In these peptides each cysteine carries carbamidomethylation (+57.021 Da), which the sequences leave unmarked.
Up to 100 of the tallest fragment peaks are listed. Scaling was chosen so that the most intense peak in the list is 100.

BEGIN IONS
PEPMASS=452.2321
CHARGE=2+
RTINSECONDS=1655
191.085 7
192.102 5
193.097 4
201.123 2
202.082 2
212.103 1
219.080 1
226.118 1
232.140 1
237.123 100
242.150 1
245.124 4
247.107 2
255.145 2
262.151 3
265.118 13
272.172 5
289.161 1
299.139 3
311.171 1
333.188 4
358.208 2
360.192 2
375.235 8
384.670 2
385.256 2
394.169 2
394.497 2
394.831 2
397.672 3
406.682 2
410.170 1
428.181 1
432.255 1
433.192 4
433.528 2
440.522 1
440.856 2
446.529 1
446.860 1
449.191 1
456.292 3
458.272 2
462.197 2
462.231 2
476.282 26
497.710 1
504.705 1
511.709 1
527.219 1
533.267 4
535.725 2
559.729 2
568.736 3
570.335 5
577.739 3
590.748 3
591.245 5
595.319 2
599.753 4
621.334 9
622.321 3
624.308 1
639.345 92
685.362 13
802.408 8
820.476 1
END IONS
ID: TYYTISR (0.99)
Formula: C41H62N10O13; Theoretical neutral mass: 902.4498 Da; Mass error: -0.1 ppm; Explained intensity: 69%; Backbone bonds with an ion: 5 of 6; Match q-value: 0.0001; Taxon: Chaetomium thermophilum; Measured neutral mass: 902.450 Da; Order not shown by the fragments: S6-R7
Peak annotations: 201.123 -> internal-IS; 237.123 -> a2; 245.124 -> y2-NH3; 247.107 -> b2-H2O; 262.151 -> y2; 265.118 -> b2; 311.171 -> y5-H2O^2; 358.208 -> y3-NH3; 375.235 -> y3; 410.170 -> b3-H2O; 428.181 -> b3; 458.272 -> y4-H2O; 476.282 -> y4; 621.334 -> y5-H2O; 622.321 -> y5-NH3; 624.308 -> b5-H2O; 639.345 -> y5; 802.408 -> y6
Probably co-isolated: SMDNALPR, 2+, precursor 452.22. Ions: 219.080 -> b2; 272.172 -> y2; 385.256 -> y3; 456.292 -> y4; 570.335 -> y5; 685.362 -> y6

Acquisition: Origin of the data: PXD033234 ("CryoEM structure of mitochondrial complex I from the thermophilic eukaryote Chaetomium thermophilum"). The sample was taken from Thermochaetoides thermophila. Recorded for this sample: material: purified mitochondrial complex I. For digestion, trypsin was used. The measurements used Orbitrap Fusion Lumos as the mass spectrometer and HCD for fragmentation.